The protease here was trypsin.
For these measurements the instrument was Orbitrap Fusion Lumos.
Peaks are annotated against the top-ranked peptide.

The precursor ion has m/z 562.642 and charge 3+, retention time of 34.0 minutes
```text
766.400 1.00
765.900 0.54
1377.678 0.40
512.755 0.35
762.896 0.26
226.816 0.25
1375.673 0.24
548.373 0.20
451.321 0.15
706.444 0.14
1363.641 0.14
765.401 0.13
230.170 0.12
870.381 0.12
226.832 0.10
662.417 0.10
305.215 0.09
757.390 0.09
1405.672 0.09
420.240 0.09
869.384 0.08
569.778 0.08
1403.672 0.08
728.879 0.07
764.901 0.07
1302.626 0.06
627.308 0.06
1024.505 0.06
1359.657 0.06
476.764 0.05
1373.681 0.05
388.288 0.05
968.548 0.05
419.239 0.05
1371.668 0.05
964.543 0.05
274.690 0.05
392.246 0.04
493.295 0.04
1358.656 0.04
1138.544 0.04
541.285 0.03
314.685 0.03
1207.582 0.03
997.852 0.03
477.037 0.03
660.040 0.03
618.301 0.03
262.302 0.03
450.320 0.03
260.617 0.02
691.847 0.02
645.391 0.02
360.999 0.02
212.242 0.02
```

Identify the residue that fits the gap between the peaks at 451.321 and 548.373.
The gap comes to 97.052. The residue that fits is proline (P), residue mass 97.053.

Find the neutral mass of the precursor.
With 1.00728 as the proton mass, (m/z − 1.00728) × 3 = 1684.904 Da.

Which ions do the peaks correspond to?
451.32 → y1
548.37 → y2
274.69 → y2(2+)
662.42 → y3
392.25 → b1
493.30 → b2
1024.51 → b6
512.76 → b6(2+)
1138.54 → b7
569.78 → b7(2+)
618.30 → b8(2+)
645.39 → y3-17
305.22 → whole tag

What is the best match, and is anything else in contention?
(tmtpro)-STMREDNPK(tmtpro)
Reliability: high, 99%
Competing matches: none

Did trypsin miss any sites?
The count is 1, after R4.

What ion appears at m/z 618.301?
Peak m/z 618.301 -> b8(2+): the first 8 residues (STMREDNP), charge 2+.

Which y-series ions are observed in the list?
y1, y2 and y3.

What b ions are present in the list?
b1, b2, b6, b7 and b8.